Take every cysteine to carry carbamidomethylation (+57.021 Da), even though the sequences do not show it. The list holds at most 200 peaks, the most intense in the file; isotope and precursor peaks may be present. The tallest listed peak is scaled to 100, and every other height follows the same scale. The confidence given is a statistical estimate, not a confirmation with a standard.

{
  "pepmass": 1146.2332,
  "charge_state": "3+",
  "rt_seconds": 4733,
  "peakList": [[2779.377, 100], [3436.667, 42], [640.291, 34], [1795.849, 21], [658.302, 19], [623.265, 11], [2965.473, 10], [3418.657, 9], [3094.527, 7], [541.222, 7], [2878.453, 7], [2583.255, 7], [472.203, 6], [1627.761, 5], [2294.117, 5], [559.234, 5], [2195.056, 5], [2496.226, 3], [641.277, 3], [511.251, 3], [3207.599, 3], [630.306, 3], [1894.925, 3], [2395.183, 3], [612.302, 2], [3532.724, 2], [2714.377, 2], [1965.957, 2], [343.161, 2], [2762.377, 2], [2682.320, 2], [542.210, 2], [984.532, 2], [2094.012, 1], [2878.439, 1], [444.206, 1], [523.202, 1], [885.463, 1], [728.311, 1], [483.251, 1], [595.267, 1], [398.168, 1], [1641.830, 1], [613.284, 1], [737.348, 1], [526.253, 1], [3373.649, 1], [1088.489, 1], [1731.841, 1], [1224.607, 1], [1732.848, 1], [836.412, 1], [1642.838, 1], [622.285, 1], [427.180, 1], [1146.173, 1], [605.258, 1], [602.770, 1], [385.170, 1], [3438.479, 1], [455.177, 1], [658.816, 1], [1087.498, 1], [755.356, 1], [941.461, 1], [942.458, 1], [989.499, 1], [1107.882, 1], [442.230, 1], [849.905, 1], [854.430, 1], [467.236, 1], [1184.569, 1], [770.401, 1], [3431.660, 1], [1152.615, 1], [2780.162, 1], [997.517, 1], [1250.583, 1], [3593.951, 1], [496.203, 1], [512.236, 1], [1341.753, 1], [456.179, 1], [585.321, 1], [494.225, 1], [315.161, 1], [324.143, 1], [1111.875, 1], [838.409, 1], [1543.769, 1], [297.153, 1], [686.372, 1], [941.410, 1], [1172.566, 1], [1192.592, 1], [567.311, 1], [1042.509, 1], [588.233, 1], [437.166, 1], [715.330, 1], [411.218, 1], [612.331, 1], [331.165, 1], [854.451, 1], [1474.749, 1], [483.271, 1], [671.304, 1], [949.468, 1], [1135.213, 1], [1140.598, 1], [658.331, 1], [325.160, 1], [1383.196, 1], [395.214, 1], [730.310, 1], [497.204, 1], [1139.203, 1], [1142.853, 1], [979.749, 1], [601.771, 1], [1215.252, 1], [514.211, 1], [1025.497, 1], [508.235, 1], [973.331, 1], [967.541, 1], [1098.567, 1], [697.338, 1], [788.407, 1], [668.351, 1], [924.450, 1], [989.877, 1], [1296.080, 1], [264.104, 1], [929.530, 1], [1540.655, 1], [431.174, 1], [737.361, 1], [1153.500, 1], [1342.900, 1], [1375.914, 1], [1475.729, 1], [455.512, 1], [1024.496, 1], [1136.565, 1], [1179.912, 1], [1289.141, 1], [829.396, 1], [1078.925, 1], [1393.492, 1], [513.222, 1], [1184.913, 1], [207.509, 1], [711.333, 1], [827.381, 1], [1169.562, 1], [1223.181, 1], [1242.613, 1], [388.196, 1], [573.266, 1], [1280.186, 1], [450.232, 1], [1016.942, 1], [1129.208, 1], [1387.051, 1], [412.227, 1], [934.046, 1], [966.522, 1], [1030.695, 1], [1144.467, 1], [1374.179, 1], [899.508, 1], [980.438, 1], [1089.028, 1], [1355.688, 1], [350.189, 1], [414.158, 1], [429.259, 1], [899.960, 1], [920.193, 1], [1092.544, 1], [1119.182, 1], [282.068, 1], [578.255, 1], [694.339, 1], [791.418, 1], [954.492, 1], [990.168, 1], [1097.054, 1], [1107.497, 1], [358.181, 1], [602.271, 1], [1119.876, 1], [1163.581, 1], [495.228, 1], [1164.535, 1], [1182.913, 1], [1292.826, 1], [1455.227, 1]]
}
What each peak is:
  728.311 y(6)
  827.381 y(7) +V
  1088.489 y(10) +FGG
  601.771 y(11)++ +N
  715.330 y(13)++ +NL
  1627.761 y(15) +PT
  849.905 y(16)++ +A
  1795.849 y(17) +P
  1894.925 y(18) +V
  1965.957 y(19) +A
  2094.012 y(20) +Q
  2195.056 y(21) +T
  2294.117 y(22) +V
  2395.183 y(23) +T
  2583.255 y(25) +ST
  2682.320 y(26) +V
  2779.377 y(27) +P
  2878.453 y(28) +V
  2965.473 y(29) +S
  3094.527 y(30) +E
  3207.599 y(31) +L
  1107.882 y(32)+++ +N
  343.161 b(3) +DNL
  472.203 b(4) +E
  559.234 b(5) +S
  658.302 b(6) +V
  755.356 b(7) +P
  854.430 b(8) +V
  941.461 b(9) +S
  1042.509 b(10) +T
  1242.613 b(12) +TV
  1641.830 b(16)
  395.214 y(3)-CH4SO
  1731.841 y(17)-CH4SO
  1089.028 y(21)-H2O++
  455.177 b(4)-NH3
  541.222 b(5)-H2O
  542.210 b(5)-NH3
  640.291 b(6)-H2O
  641.277 b(6)-NH3
  737.348 b(7)-H2O
  836.412 b(8)-H2O
  1024.496 b(10)-H2O
  1224.607 b(12)-H2O
  444.206 a(4)
  630.306 a(6)
  3436.667 parent
  585.321 internal PVSTTV
  602.271 y(11)++ M+1
  942.458 b(9) M+1
  1025.497 b(10)-H2O M+1
  1642.838 b(16) M+1
  1732.848 y(17)-CH4SO M+1
Best match: DNLESVPVSTTVTQAVPAPTNLNFGGVGPDHM[Oxidation]R, 99%
PTMs: oxidation on M32
Calculated monoisotopic mass: 3435.6729 Da
Error: +1.4 ppm
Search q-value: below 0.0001
Measured neutral mass: 3435.678 Da
Order taken from the database: P19-T20, N21-L22, F24-G26, G28-R33

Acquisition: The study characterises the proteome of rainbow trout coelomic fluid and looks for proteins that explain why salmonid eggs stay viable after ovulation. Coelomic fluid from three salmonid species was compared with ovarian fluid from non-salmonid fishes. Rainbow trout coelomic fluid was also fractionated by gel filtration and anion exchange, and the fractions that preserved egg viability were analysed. Proteolytic enzyme: trypsin. Instrument | timsTOF Pro.